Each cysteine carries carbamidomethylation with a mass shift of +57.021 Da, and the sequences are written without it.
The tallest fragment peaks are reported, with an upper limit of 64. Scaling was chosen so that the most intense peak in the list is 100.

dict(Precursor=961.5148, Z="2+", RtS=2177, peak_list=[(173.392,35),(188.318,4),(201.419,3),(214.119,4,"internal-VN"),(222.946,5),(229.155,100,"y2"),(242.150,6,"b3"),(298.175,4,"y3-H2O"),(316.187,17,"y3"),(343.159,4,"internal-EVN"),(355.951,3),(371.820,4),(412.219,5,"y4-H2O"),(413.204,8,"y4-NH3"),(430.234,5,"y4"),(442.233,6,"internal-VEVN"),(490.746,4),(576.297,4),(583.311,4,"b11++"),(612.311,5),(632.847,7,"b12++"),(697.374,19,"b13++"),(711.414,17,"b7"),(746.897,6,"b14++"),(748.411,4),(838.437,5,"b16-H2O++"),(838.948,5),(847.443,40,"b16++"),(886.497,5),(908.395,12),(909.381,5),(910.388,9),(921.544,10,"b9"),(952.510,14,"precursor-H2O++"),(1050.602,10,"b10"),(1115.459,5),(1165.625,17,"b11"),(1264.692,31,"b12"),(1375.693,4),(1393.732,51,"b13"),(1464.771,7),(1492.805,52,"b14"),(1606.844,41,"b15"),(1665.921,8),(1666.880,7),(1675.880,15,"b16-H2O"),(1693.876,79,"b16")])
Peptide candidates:
- AVALAERPIEDVEVNSPL (99%)
Calculated monoisotopic mass: 1921.0157 Da

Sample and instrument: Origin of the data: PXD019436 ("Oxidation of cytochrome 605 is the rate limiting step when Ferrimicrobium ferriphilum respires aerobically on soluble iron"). Source organism: Ferrimicrobium acidiphilum DSM 19497. Recorded for this sample: run type: fraction series; strain: DSM 19497; material: cells; fraction: basic reverse phase fraction 07. The protease used was trypsin. Recorded with HCD fragmentation (instrument: Orbitrap Fusion).